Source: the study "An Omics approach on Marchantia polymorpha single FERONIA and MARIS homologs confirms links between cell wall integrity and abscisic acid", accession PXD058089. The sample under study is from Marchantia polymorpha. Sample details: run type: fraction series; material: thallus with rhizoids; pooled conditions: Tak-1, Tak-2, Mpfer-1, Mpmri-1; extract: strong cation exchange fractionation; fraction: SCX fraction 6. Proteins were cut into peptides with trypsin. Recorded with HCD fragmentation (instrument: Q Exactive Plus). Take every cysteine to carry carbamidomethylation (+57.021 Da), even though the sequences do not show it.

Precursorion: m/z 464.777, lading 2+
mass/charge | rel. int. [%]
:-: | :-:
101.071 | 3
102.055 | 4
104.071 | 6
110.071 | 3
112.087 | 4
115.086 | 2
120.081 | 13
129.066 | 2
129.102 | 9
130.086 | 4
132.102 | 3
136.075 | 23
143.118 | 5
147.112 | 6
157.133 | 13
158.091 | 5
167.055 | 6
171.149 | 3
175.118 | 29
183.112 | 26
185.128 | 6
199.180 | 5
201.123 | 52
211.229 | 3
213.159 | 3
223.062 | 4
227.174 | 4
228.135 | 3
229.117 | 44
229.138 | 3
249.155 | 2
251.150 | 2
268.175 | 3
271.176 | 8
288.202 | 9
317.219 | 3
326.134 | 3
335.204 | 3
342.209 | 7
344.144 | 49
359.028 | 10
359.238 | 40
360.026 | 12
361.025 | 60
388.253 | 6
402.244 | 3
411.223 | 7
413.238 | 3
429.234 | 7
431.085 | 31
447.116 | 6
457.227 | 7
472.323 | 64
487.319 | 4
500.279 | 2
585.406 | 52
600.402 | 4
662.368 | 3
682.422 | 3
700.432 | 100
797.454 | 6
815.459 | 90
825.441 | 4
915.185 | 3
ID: LDDLLALR - 0.99
Elemental formula: C41H73N11O13
Calculated mass: 927.5389 Da
Bonds covered: 7 of 7
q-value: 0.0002
Measured neutral mass: 927.539 Da
Order taken from the database: none
Assignments:
112.087 imm R-NH3
157.133 int(LA-CO)
158.091 y1-NH3
175.118 y1
185.128 int(LA)
199.180 int(LL-CO)
201.123 a2
227.174 int(LL)
229.117 b2
271.176 y2-NH3
288.202 y2
326.134 b3-H2O
342.209 y3-NH3
344.144 b3
359.238 y3
413.238 int(DLLA)
429.234 a4
457.227 b4
472.323 y4
585.406 y5
682.422 y6-H2O
700.432 y6
797.454 y7-H2O
815.459 y7
Further peaks fit a co-eluting peptide: QQLEGAYLVAGIK, 3+, precursor 463.93. Ions: y1 147.112, y3 317.219, y4 388.253, y5 487.319, y6 600.402